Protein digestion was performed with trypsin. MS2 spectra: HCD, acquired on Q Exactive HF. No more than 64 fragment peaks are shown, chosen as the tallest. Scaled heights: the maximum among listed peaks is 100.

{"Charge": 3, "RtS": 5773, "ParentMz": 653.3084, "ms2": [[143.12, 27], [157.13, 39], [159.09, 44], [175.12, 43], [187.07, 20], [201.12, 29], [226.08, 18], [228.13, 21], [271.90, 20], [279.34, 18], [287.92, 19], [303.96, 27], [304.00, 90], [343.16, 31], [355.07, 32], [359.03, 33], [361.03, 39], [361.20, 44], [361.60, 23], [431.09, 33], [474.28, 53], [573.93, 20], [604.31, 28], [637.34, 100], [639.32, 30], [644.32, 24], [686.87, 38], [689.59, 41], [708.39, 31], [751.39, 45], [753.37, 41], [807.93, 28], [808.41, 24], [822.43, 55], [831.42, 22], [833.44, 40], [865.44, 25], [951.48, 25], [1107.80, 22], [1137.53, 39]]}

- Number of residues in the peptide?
  The peptide has 16 residues.

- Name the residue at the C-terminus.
  Arginine [R].

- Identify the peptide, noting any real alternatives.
  ALYNDMLGEENAYLWR
How sure: 0.99
Lower-ranked matches: nothing close

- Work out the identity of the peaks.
  157.13 → a2
159.09 → imm(W)
175.12 → y1
361.20 → y2
474.28 → y3
637.34 → y4
708.39 → y5
822.43 → y6
951.48 → y7
1137.53 → y9

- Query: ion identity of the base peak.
  For m/z 637.34, the assignment is y4: the last 4 residues (YLWR), charge 1+.

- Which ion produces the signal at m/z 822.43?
  m/z 822.43 represents y6, namely the last 6 residues (NAYLWR), charge 1+.